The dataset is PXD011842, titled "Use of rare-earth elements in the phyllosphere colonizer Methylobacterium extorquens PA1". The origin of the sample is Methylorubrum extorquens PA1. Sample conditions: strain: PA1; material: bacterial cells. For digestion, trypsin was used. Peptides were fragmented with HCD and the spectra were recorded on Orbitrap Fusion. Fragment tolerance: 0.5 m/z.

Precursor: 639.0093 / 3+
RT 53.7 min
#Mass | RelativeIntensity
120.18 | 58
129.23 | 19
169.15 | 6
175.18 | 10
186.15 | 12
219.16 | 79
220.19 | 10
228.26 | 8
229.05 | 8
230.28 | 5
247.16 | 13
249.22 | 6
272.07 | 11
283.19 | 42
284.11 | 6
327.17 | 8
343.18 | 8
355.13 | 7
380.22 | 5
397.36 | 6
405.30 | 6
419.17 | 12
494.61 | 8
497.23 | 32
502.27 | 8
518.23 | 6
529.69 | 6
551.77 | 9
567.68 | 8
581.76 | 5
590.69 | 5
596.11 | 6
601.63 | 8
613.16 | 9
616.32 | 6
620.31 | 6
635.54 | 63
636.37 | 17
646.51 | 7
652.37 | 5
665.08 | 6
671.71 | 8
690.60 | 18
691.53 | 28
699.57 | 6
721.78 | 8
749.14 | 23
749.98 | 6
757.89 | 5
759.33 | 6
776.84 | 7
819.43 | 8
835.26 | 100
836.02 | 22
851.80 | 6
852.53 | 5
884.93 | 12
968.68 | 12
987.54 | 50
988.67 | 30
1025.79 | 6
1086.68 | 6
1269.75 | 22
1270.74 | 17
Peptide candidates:
#1 FVGDVQPGKPAEATLMVR - confident
Mods: none
Formula: C85H139N23O25S
Theoretical neutral mass: 1914.0033 Da
Precursor error: +1.4 ppm
Intensity explained: 53%
Bonds covered: 9 of 17
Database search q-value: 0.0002
Precursor neutral mass: 1914.006 Da
Peak assignments: 175.18 is y1 +R, 405.30 is y3 +MV, 819.43 is y7, 987.54 is y9 +PA, 1269.75 is y12 +PGK, 635.54 is y12 2+, 749.14 is y14 2+ +VQ, 835.26 is y16 2+ +GD, 884.93 is y17 2+ +V, 247.16 is b2 +FV, 419.17 is b4 +GD, 613.16 is b12 2+, 219.16 is a2, 120.18 is F immonium, 988.67 is y9 isotope, 1270.74 is y12 isotope